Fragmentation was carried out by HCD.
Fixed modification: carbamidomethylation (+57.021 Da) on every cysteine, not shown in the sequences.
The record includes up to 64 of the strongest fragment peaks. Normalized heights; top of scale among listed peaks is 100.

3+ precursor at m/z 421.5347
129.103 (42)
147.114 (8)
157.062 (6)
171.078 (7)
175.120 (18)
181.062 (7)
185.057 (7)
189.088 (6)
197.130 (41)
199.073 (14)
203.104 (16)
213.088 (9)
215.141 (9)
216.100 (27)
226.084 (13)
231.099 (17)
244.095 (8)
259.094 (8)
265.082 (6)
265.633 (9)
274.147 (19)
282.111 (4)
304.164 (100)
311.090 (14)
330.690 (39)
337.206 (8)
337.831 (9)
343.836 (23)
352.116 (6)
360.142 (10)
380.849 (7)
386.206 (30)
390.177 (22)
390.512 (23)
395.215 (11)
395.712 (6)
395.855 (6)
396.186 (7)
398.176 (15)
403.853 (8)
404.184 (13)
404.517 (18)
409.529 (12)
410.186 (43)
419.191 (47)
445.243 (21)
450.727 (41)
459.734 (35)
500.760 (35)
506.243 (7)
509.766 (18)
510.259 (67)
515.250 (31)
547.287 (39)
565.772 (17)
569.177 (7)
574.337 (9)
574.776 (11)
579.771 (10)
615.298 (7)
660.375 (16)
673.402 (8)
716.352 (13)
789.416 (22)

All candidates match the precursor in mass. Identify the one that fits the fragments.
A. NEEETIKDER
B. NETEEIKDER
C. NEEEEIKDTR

The answer is B. Matched b and y fragment ions: 10 for A, 13 for B and 4 for C.

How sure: confident
Peak annotations:
  304.164 y2
  510.259 y8 2+
  419.191 y3
  450.727 y7-H2O 2+
  330.690 y5 2+
  547.287 y4
  459.734 y7 2+
  386.206 y6-H2O 2+
  216.100 a2
  789.416 y6
  274.147 y4 2+
  175.120 y1
  565.772 y9-H2O 2+
  231.099 int(ET)
  660.375 y5
  203.104 int(ET-CO)
  226.084 b2-H2O
  574.776 y9 2+
  395.215 y6 2+
  360.142 int(ETE)
  213.088 int(ET-H2O)
  265.633 y4-NH3 2+
  244.095 b2
  259.094 int(EE)